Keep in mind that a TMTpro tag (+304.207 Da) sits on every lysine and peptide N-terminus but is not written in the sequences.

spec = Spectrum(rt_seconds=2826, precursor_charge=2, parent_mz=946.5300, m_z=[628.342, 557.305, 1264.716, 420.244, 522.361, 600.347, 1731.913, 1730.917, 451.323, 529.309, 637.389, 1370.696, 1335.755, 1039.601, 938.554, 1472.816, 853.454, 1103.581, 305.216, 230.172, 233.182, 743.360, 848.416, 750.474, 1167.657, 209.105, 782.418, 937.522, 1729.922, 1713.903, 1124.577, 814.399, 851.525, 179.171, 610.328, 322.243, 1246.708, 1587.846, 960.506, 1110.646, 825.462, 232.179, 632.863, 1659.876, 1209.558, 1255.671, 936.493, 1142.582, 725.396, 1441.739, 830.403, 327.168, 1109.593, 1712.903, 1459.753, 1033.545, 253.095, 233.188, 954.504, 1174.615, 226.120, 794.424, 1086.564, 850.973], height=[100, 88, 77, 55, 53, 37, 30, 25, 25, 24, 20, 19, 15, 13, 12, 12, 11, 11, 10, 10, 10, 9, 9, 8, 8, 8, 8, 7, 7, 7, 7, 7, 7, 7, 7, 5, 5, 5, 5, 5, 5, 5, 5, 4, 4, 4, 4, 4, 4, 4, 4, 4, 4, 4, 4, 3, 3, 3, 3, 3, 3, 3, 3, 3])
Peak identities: 628.342 [b3]; 557.305 [b2]; 1264.716 [y10]; 420.244 [b1]; 522.361 [y2]; 600.347 [a3]; 451.323 [y1]; 529.309 [a2]; 637.389 [y3]; 1370.696 [b11]; 1335.755 [y11]; 1039.601 [y7]; 938.554 [y6]; 1472.816 [y12]; 853.454 [b6]; 305.216 [cleaved tag]; 750.474 [y4]; 1167.657 [y9]; 209.105 [internal HA]; 782.418 [b5]; 937.522 [parent-H2O++]; 1124.577 [b9-H2O]; 851.525 [y5]; 610.328 [b3-H2O]; 1246.708 [y10-H2O]; 1110.646 [y8]; 825.462 [a6]; 632.863 [y10++]; 1255.671 [b10]; 936.493 [b7-H2O]; 1142.582 [b9]; 725.396 [b4]; 1441.739 [b12]; 327.168 [internal PGAT]; 954.504 [b7]; 226.120 [internal APG]
Interpretation: DHAPGATSTLDAK (confidence 0.99)
Modified residues: only the fixed ones | Chemical formula: C69[13C]14H136N18[15N]4O27 | Theoretical neutral mass: 1891.0296 Da | Error: +8.4 ppm | Share of listed intensity explained: 77% | Bond coverage: 12 of 12 | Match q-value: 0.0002 | Protein's organism: Mus musculus

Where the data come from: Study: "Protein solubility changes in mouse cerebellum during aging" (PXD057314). The origin of the sample is Mus musculus. Proteolysis: trypsin. Mass spectrometer: Orbitrap Exploris 480. Fragmentation method: HCD.